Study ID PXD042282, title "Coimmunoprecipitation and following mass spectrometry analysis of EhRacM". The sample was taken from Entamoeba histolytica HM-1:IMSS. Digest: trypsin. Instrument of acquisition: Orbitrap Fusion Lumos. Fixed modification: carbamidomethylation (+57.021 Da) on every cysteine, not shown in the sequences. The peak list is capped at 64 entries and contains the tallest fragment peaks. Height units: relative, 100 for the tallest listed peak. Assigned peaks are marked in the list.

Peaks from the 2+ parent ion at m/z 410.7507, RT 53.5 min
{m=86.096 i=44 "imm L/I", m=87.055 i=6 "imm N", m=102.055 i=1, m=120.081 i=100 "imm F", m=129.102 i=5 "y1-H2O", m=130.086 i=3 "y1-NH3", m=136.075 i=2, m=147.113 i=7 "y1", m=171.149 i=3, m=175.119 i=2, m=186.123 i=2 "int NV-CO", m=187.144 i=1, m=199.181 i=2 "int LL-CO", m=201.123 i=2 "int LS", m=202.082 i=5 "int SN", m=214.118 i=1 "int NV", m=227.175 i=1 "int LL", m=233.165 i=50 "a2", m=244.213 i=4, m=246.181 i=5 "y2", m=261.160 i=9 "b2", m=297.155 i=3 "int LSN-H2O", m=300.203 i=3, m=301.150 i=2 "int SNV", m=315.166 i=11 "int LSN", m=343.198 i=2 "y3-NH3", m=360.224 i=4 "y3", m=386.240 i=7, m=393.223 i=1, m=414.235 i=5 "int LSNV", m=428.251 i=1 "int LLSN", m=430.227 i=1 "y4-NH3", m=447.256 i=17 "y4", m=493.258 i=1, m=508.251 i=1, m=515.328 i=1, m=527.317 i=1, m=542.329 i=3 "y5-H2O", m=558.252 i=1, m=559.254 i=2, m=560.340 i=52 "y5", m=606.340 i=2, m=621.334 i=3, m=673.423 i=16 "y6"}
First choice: FLLSNVK - very strong, 99%
Modifications: none; Matched intensity: 91%; From protein: 1,4-alpha-glucan branching enzyme (EHI_106090, C4M384); Organism: Entamoeba histolytica